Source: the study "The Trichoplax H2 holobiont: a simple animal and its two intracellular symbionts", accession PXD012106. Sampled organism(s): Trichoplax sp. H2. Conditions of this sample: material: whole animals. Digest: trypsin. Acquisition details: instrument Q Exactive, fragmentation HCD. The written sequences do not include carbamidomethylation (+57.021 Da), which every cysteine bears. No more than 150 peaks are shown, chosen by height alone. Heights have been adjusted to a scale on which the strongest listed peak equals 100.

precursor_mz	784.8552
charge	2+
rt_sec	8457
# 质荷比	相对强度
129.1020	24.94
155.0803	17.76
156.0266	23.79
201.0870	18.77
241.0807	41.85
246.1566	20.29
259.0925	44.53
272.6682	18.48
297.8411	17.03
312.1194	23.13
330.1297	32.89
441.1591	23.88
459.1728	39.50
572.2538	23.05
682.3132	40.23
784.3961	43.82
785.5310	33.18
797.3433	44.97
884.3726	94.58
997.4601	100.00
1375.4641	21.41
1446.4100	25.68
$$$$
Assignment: EAEEILSN[+0.9840]GSYEAR
Estimated confidence: 0.99
Alternative assignments: none in contention
Calculated mass: 1567.7002 Da
Mass error: -2.8 ppm
Intensity explained: 71%
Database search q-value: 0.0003
Source protein: phenylalanine--tRNA ligase (TRIADDRAFT_27353, B3S1P5)
Protein positions: 60-73
Precursor neutral mass: 1567.696 Da
Order not fixed by the main ion series: E1-A2, G9-E12, A13-R14
Ion assignments: 246.16 = y2; 682.31 = y6; 797.34 = y7; 884.37 = y8; 997.46 = y9; 201.09 = b2; 330.13 = b3; 459.17 = b4; 572.25 = b5; 312.12 = b3-H2O; 441.16 = b4-H2O; 241.08 = internal-EE-H2O; 259.09 = internal-EE